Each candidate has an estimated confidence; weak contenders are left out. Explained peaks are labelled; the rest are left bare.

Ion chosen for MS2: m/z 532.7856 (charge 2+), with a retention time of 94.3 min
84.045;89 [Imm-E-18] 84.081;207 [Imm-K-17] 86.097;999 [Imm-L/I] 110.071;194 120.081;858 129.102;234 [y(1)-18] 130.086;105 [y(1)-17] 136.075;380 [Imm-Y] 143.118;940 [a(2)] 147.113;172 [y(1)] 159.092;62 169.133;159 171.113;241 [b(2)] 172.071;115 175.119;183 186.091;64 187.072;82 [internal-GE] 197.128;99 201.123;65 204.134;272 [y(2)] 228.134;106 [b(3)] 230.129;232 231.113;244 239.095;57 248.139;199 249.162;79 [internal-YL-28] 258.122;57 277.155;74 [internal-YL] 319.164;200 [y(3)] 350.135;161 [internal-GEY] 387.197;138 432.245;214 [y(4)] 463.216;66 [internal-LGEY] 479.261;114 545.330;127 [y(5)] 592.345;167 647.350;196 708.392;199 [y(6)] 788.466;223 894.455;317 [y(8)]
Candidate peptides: {"GLGEYLLDGK": "99%"}
Calculated mass: 1063.5550 Da; Bonds covered: 8 of 9; Species: Mytilus edulis; Precursor neutral mass: 1063.557 Da; Order not shown by the fragments: G1-L2

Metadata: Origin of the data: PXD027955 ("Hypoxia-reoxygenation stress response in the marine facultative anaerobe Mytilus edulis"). The biological material was derived from Mytilus edulis. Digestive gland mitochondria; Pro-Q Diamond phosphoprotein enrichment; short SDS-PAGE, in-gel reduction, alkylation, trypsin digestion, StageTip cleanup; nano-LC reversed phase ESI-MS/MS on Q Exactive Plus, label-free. Recorded for this sample: material: digestive gland mitochondria; extract: phosphoprotein enrichment; treatment: hypoxia-reoxygenation (10 min anoxia, 15 min reoxygenation). Proteins were digested with trypsin.